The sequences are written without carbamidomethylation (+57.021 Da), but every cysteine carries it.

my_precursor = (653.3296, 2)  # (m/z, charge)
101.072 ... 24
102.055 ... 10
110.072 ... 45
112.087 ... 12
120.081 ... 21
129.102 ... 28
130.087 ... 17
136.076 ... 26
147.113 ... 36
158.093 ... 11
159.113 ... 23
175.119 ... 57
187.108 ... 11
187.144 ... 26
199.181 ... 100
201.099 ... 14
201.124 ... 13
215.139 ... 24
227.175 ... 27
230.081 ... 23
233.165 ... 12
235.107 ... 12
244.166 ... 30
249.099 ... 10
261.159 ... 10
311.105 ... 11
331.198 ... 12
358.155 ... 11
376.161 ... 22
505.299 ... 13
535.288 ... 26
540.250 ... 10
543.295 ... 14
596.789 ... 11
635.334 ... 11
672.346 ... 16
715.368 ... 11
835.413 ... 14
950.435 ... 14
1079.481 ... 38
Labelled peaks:
102.055,immonium E
110.072,immonium H
120.081,immonium F
129.102,y1-H2O
130.087,y1-NH3
136.076,immonium Y
147.113,y1
199.181,a2
227.175,b2
235.107,internal FS
244.166,y2
331.198,y3
535.288,y5
596.789,y10(2+)
672.346,y6
835.413,y7
950.435,y8
1079.481,y9
Peptide call: IIEDYHGFSPK
Confidence in the match: very high
Theoretical neutral mass: 1304.6401 Da
Intensity explained: 57%
Order not fixed by the main ion series: G7-F8

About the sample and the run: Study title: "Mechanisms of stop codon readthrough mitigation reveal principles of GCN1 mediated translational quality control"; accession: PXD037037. Organisms in this study: Caenorhabditis elegans and Homo sapiens. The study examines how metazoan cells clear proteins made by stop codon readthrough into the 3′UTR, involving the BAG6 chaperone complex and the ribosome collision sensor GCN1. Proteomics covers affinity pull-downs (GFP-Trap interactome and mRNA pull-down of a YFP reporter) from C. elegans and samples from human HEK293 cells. Protease for the digest: trypsin. Instrument: Q Exactive HF, HCD.